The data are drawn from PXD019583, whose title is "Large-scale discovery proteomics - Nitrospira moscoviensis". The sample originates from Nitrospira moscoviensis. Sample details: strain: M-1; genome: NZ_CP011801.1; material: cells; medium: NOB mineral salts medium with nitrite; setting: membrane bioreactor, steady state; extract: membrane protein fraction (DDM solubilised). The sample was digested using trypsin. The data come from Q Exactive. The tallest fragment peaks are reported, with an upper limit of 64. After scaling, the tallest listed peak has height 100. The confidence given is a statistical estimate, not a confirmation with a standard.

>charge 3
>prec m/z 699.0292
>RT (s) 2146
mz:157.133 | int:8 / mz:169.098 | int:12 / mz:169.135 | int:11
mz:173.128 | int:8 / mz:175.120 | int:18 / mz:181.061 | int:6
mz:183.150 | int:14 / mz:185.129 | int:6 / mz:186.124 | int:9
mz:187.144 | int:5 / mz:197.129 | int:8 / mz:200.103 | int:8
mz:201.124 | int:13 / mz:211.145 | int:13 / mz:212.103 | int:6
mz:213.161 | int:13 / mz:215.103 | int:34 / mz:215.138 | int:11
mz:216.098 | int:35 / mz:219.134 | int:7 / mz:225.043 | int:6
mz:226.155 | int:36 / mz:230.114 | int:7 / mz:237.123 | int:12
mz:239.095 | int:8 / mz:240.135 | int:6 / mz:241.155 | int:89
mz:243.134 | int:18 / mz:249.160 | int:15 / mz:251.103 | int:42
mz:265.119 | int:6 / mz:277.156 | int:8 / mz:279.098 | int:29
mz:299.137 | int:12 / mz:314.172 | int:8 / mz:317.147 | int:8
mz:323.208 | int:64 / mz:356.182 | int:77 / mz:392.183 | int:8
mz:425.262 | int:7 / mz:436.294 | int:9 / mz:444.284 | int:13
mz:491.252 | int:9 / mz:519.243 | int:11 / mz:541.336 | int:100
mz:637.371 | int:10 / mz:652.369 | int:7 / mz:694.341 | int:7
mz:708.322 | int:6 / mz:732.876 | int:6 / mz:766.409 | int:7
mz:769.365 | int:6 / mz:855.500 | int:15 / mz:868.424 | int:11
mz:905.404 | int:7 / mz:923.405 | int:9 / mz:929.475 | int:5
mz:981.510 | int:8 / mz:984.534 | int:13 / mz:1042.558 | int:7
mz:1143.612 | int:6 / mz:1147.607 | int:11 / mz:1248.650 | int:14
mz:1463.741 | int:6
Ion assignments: 219.134 [y2]; 444.284 [y4]; 541.336 [y5]; 855.500 [y8]; 984.534 [y9]; 1147.607 [y10]; 1248.650 [y11]; 1463.741 [y13]; 241.155 [b2]; 356.182 [b3]; 519.243 [b4]; 201.124 [y2-H2O]; 652.369 [y6-H2O]; 769.365 [b13-NH3(2+)]; 213.161 [a2]; 491.252 [a4]; 299.137 [int SQT-H2O]; 317.147 [int SQT]; 323.208 [int PPK]; 392.183 [int DYL]; 436.294 [int PPKI]
Candidates, best first:
1) (+27.99)-IVDYLSQTYEGKEPPKIS | 0.85
2) another sequence or form | 0.15
Modifications: formylation on the N-terminus | Elemental formula: C95H147N21O32 | Theoretical neutral mass: 2094.0521 Da | Error: +6.5 ppm | Cleavages seen: 11 of 17 | Neutral mass: 2094.066 Da | Order not shown by the fragments: I1-V2, S6-Q7, G11-E13, P15-K16, I17-S18